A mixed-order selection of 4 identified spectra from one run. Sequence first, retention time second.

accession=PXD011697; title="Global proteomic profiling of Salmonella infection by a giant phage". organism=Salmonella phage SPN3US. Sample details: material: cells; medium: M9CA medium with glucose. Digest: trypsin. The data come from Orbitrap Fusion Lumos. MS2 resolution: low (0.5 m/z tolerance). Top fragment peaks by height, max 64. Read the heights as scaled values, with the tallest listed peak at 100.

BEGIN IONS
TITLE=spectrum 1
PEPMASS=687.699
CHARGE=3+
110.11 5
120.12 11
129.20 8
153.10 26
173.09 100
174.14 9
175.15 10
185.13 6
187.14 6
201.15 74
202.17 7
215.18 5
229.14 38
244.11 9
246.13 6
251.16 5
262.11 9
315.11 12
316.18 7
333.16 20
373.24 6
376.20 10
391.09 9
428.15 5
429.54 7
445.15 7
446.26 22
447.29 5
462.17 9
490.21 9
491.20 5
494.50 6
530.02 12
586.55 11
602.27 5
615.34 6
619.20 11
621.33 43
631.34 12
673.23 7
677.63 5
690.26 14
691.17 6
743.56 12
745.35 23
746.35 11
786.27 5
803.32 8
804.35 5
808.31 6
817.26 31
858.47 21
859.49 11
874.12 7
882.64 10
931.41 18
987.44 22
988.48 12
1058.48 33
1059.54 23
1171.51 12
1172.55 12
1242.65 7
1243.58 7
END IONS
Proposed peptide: TVPMFNEALAELNK(cam)ISAR, probability 90%
Labelled peaks: 120.12 (imm. F); 173.09 (a2); 175.15 (y1); 201.15 (b2); 229.14 (y2-NH3); 246.13 (y2); 315.11 (y3-H2O); 333.16 (y3); 373.24 (y6++); 428.15 (y4-H2O); 446.26 (y4); 447.29 (y4 iso1); 530.02 (y9++); 586.55 (y10++); 602.27 (b11++); 631.34 (y5); 673.23 (b6-NH3); 690.26 (b6); 691.17 (b6 iso1); 743.56 (y13++); 745.35 (y6); 746.35 (y6 iso1); 817.26 (y14++); 858.47 (y7); 859.49 (y7 iso1); 882.64 (y15++); 931.41 (y16++); 987.44 (y8); 988.48 (y8 iso1); 1058.48 (y9); 1059.54 (y9 iso1); 1171.51 (y10); 1242.65 (y11)
Recorded at 96.0 min

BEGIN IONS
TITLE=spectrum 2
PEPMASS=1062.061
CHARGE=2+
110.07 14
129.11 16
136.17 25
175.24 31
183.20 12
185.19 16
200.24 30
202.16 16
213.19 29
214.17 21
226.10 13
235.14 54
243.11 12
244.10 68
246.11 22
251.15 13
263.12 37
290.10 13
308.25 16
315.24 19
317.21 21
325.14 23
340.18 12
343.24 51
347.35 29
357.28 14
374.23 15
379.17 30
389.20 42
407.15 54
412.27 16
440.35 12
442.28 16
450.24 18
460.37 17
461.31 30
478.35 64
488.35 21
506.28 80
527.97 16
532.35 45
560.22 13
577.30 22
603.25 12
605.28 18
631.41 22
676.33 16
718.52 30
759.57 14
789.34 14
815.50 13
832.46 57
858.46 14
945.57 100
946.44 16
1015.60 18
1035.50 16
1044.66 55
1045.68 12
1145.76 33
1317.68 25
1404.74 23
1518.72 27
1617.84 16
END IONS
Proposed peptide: VYSGVVNSGDTVLNSVK(cam)TAR, probability 90%
Labelled peaks: 136.17 (imm. Y); 175.24 (y1); 235.14 (a2); 246.11 (y2); 263.12 (b2); 347.35 (y3); 379.17 (a4); 389.20 (b4-H2O); 407.15 (b4); 478.35 (a5); 488.35 (b5-H2O); 506.28 (b5); 532.35 (y4); 577.30 (a6); 605.28 (b6); 631.41 (y5); 718.52 (y6); 789.34 (b8-NH3); 815.50 (y7-NH3); 832.46 (y7); 945.57 (y8); 946.44 (y8 iso1); 1044.66 (y9); 1045.68 (y9 iso1); 1145.76 (y10); 1317.68 (y12); 1404.74 (y13); 1518.72 (y14); 1617.84 (y15)
Recorded at 64.7 min

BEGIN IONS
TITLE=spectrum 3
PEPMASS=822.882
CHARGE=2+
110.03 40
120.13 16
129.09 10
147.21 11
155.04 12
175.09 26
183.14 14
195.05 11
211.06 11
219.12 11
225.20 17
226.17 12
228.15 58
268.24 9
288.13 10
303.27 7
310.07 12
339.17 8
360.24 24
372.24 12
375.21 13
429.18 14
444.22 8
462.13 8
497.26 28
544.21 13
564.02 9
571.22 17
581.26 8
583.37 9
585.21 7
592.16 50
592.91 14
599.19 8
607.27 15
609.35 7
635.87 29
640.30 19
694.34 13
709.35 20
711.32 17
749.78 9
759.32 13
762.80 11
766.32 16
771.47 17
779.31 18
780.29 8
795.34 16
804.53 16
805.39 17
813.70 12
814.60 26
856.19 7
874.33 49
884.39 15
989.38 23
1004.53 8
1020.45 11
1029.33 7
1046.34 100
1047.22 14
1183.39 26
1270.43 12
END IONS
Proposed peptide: LNFSHGDYAE(me)HGQR, probability 90%
Labelled peaks: 110.03 (imm. H); 120.13 (imm. F); 175.09 (y1); 211.06 (b2-NH3); 228.15 (b2); 303.27 (y2); 360.24 (y3); 375.21 (b3); 444.22 (b4-H2O); 462.13 (b4); 497.26 (y4); 571.22 (a5); 581.26 (b5-H2O); 592.16 (y10++); 599.19 (b5); 635.87 (y11++); 640.30 (y5); 694.34 (y6-NH3); 709.35 (y12++); 711.32 (y6); 766.32 (y13++); 771.47 (b7); 874.33 (y7); 989.38 (y8); 1029.33 (y9-NH3); 1046.34 (y9); 1047.22 (y9 iso1); 1183.39 (y10); 1270.43 (y11)
Recorded at 41.3 min

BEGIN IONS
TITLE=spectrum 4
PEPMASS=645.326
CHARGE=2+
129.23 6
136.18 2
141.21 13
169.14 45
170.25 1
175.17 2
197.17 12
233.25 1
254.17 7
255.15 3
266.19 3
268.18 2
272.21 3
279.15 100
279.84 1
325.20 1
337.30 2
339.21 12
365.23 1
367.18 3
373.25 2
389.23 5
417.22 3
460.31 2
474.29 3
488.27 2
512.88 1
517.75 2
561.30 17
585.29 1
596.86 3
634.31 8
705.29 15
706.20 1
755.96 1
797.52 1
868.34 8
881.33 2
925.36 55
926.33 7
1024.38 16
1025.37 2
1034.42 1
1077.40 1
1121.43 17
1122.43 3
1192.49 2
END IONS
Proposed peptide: PAPVGYAC(cam)TTPR, probability 90%
Labelled peaks: 136.18 (imm. Y); 141.21 (a2); 169.14 (b2); 254.17 (y2-H2O); 266.19 (b3); 272.21 (y2); 474.29 (y4); 561.30 (y10++); 585.29 (b6); 596.86 (y11++); 634.31 (y5); 705.29 (y6); 706.20 (y6 iso1); 868.34 (y7); 925.36 (y8); 926.33 (y8 iso1); 1024.38 (y9); 1025.37 (y9 iso1); 1121.43 (y10); 1122.43 (y10 iso1); 1192.49 (y11)
Recorded at 54.2 min